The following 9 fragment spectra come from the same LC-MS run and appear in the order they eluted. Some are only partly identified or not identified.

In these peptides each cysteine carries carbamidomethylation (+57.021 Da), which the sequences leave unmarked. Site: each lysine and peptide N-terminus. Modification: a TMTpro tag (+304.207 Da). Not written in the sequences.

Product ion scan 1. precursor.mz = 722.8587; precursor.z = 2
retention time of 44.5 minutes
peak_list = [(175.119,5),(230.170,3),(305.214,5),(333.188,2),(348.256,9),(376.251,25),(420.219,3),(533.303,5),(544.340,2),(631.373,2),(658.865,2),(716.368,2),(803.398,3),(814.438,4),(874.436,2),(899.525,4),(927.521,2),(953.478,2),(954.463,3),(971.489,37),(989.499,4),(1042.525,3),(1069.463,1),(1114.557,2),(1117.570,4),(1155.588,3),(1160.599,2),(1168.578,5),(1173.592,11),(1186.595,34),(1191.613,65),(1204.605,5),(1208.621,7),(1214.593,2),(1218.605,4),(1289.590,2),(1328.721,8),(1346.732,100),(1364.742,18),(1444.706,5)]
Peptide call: APASGGS(ph)LSGTR (confident)
Bond coverage: 7 of 11; Protein match: Potential RabGAP (Tbc1d10a, Q566D9); Position in protein: 12-23
Peaks accounted for: 175.119 = y(1); 305.214 = intact tag; 333.188 = y(3); 348.256 = a(1); 376.251 = b(1); 420.219 = y(4); 533.303 = y(5); 544.340 = b(3); 631.373 = b(4); 716.368 = y(8)-H3PO4; 803.398 = y(9)-H3PO4; 814.438 = b(7)-H3PO4; 874.436 = y(10)-H3PO4; 927.521 = b(8)-H3PO4; 971.489 = y(11)-H3PO4; 1069.463 = y(11); 1444.706 = p

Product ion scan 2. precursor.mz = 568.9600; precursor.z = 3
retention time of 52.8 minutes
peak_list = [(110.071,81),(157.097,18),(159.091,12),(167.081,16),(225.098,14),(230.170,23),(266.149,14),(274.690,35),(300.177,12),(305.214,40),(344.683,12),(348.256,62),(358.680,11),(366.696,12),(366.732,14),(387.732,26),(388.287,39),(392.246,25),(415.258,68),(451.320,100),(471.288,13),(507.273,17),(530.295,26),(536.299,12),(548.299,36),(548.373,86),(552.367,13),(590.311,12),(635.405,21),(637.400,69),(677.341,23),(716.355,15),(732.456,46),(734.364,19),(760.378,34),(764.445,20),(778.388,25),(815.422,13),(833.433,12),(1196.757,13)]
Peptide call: SDT(ph)STPPSPK (possible) / SDTST(ph)PPSPK (unlikely) / SDTS(ph)TPPSPK (unlikely)
The doubt is over which residue is modified.
Protein match: Calnexin (Canx, P35565); Position in protein: 49-58
Peaks accounted for (first sequence): 274.690 = y(2)^2; 305.214 = intact tag; 366.732 = y(4)^2; 392.246 = b(1); 415.258 = y(5)^2; 451.320 = y(1); 507.273 = b(2); 536.299 = p-H3PO4^3; 548.373 = y(2); 590.311 = b(3)-H3PO4; 635.405 = y(3); 677.341 = b(4)-H3PO4; 732.456 = y(4); 778.388 = b(5)-H3PO4

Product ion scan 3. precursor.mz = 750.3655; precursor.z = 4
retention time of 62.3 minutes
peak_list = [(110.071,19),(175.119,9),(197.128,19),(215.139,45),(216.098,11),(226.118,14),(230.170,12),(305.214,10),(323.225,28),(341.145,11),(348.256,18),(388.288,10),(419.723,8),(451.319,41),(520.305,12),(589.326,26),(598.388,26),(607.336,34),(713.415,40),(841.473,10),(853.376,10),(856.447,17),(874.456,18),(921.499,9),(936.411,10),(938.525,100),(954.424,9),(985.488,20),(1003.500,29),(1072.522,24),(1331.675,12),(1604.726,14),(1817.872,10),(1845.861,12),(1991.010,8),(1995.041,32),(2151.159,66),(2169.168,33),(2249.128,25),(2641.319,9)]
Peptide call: EIQNGT(ph)LHESDSEHVPQDFK (unlikely) / EIQNGTLHESDS(ph)EHVPQDFK (unlikely) / EIQNGTLHES(ph)DSEHVPQDFK (unlikely)
The doubt is over which residue is modified.
Protein match: Kinectin 1 (Ktn1, A0A8I6A4W2); Position in protein: 66-85
Peaks accounted for (first sequence): 110.071 = H immonium; 305.214 = intact tag; 341.145 = internal-PQD; 451.319 = y(1); 598.388 = y(2); 713.415 = y(3); 841.473 = y(4); 921.499 = y(5)-NH3; 938.525 = y(5)

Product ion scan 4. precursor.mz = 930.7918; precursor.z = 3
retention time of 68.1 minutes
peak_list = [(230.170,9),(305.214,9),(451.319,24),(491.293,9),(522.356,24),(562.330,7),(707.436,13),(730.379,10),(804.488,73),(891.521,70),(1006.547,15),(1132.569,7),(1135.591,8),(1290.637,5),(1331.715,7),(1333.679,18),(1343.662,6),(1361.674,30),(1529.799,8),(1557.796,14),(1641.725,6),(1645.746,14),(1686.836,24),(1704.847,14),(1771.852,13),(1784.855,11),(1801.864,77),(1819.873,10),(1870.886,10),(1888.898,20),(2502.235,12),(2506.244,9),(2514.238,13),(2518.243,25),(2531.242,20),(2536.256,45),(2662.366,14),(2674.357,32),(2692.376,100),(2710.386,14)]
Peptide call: WAS(ph)SREETGAPVEDSPGQAK (possible) / WASS(ph)REETGAPVEDSPGQAK (possible)
The doubt is over which residue is modified.
Protein match: Secretogranin-1 (Chgb, O35314); Position in protein: 97-116
Peaks accounted for (first sequence): 305.214 = intact tag; 451.319 = y(1); 491.293 = b(1); 522.356 = y(2); 562.330 = b(2); 707.436 = y(4); 804.488 = y(5); 891.521 = y(6); 1006.547 = y(7); 1132.569 = b(7)-H3PO4; 1135.591 = y(8); 1290.637 = b(9)-H3PO4; 1331.715 = y(10); 1361.674 = b(10)-H3PO4; 1557.796 = b(12)-H3PO4; 1686.836 = b(13)-H3PO4; 1801.864 = b(14)-H3PO4; 1888.898 = b(15)-H3PO4

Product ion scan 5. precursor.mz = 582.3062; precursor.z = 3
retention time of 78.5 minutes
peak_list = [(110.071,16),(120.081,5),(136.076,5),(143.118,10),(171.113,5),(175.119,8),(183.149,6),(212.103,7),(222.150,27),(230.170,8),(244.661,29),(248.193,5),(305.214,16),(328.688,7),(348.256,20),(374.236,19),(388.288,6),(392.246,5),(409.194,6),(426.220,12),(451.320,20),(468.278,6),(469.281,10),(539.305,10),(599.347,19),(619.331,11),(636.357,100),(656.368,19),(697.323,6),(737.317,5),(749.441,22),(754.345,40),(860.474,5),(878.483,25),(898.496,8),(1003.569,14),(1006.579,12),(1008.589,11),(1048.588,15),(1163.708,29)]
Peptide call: S(ph)PQGLELPLHNR (confident)
Bond coverage: 8 of 11
Peaks accounted for: 110.071 = H immonium; 143.118 = internal-GL-CO; 171.113 = internal-GL; 175.119 = y(1); 305.214 = intact tag; 409.194 = y(3)-NH3; 426.220 = y(3); 539.305 = y(4); 599.347 = b(3)-H3PO4; 619.331 = y(5)-NH3; 636.357 = y(5); 656.368 = b(4)-H3PO4; 697.323 = b(3); 737.317 = b(4)-NH3; 749.441 = y(6); 754.345 = b(4); 860.474 = y(7)-H2O; 878.483 = y(7); 898.496 = b(6)-H3PO4; 1048.588 = y(9)

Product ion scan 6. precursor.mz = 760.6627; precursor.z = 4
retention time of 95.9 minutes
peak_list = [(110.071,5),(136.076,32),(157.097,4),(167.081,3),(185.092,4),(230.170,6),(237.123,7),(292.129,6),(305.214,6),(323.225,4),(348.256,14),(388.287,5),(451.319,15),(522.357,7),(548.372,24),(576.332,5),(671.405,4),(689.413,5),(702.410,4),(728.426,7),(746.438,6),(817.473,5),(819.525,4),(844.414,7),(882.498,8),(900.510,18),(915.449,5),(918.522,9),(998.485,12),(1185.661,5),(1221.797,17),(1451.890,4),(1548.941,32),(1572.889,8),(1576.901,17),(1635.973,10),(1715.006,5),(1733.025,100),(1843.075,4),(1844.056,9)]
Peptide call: TTS(ph)LGATYQPSPTEPRPPLIPK (possible) / TT(ph)SLGATYQPSPTEPRPPLIPK (unlikely) / T(ph)TSLGATYQPSPTEPRPPLIPK (unlikely)
The doubt is over which residue is modified.
Protein match: TBC1 domain family, member 16 (Tbc1d16, M0R716); Position in protein: 115-136
Peaks accounted for (first sequence): 136.076 = Y immonium; 157.097 = internal-PS-CO; 167.081 = internal-PS-H2O; 185.092 = internal-PS; 292.129 = internal-YQ; 305.214 = intact tag; 451.319 = y(1); 548.372 = y(2); 576.332 = b(3)-H3PO4; 689.413 = b(4)-H3PO4; 746.438 = b(5)-H3PO4; 817.473 = b(6)-H3PO4; 844.414 = b(5); 915.449 = b(6); 918.522 = b(7)-H3PO4; 998.485 = b(7)-H2O; 1221.797 = y(8); 1451.890 = y(10); 1548.941 = y(11); 1635.973 = y(12); 1715.006 = y(13)-H2O; 1733.025 = y(13); 1843.075 = y(14)-H2O; 1844.056 = y(14)-NH3

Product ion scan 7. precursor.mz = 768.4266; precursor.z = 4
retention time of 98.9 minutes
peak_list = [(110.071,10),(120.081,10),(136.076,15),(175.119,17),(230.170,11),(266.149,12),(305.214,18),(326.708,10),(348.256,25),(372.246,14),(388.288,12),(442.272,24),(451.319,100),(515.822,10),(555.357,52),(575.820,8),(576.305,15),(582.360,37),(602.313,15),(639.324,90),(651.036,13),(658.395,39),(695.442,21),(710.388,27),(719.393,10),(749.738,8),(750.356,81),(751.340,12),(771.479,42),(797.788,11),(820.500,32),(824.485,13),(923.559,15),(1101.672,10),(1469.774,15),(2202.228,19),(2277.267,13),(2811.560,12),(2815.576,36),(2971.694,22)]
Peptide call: RQS(ph)IPEEFKGSTVVELMK (likely) / RQSIPEEFKGS(ph)TVVELMK (unlikely) / RQSIPEEFKGST(ph)VVELMK (unlikely)
The doubt is over which residue is modified.
Protein match: Glutamate receptor-interacting protein 1 (Grip1, P97879); Position in protein: 41-58
Peaks accounted for (first sequence): 120.081 = F immonium; 305.214 = intact tag; 451.319 = y(1); 582.360 = y(2); 658.395 = b(3)-H3PO4; 695.442 = y(3); 749.738 = b(14)^3; 771.479 = b(4)-H3PO4; 824.485 = y(4); 923.559 = y(5); 2202.228 = y(14)

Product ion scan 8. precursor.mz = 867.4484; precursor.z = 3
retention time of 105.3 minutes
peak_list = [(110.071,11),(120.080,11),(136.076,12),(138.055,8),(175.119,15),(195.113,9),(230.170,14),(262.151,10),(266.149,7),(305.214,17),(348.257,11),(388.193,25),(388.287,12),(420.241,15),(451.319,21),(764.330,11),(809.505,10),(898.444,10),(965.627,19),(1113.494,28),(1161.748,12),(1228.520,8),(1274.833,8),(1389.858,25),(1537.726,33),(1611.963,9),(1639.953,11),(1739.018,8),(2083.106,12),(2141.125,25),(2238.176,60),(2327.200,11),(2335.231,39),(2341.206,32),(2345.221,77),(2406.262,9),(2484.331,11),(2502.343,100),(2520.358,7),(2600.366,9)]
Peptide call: DLKPVLDSYVFNDGS(ph)SR (probable) / DLKPVLDSYVFNDGSS(ph)R (unlikely)
The doubt is over which residue is modified.
Bond coverage: 9 of 16; Protein match: Tumor susceptibility gene 101 protein (Tsg101, Q6IRE4); Position in protein: 34-50
Peaks accounted for (first sequence): 120.080 = F immonium; 136.076 = Y immonium; 175.119 = y(1); 262.151 = y(2); 305.214 = intact tag; 388.193 = y(4)-H3PO4; 420.241 = b(1); 764.330 = y(7)-H3PO4; 965.627 = b(3); 1113.494 = y(10)-H3PO4; 1161.748 = b(5); 1228.520 = y(11)-H3PO4; 1274.833 = b(6); 1389.858 = b(7); 1537.726 = y(14)-H3PO4; 1611.963 = a(9); 1639.953 = b(9); 1739.018 = b(10); 2083.106 = y(16)-H3PO4

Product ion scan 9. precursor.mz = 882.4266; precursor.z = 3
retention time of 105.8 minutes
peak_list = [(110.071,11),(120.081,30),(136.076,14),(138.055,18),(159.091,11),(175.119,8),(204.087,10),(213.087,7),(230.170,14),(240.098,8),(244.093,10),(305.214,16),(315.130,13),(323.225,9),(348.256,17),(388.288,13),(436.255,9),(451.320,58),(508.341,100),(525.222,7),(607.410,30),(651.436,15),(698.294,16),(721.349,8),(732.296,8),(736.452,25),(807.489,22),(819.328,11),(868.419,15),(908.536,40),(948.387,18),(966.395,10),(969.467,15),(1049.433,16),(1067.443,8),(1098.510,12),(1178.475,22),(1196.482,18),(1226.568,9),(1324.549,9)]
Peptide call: MT(ph)DSFTEQADQVTAEVGK (probable)
Bond coverage: 13 of 17; Protein match: Dihydropteridine reductase (Qdpr, P11348); Position in protein: 53-70
Peaks accounted for: 120.081 = F immonium; 244.093 = internal-DQ; 305.214 = intact tag; 315.130 = internal-QAD; 436.255 = b(1); 451.320 = y(1); 508.341 = y(2); 607.410 = y(3); 721.349 = b(4)-H3PO4; 732.296 = b(3); 736.452 = y(4); 807.489 = y(5); 819.328 = b(4); 868.419 = b(5)-H3PO4; 908.536 = y(6); 948.387 = b(5)-H2O; 966.395 = b(5); 969.467 = b(6)-H3PO4; 1049.433 = b(6)-H2O; 1067.443 = b(6); 1098.510 = b(7)-H3PO4; 1178.475 = b(7)-H2O; 1196.482 = b(7); 1226.568 = b(8)-H3PO4; 1324.549 = b(8)

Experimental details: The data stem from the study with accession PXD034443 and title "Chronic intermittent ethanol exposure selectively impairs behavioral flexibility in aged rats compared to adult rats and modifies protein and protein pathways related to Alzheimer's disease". Species sampled: Rattus norvegicus. Sample details: material: hippocampus; time: aged (70 weeks old at start); extract: phosphopeptide enrichment; tmt mix: ethanol gavage and water gavage rats; fraction: 5. Digestion protease: trypsin. Spectra from Q Exactive HF.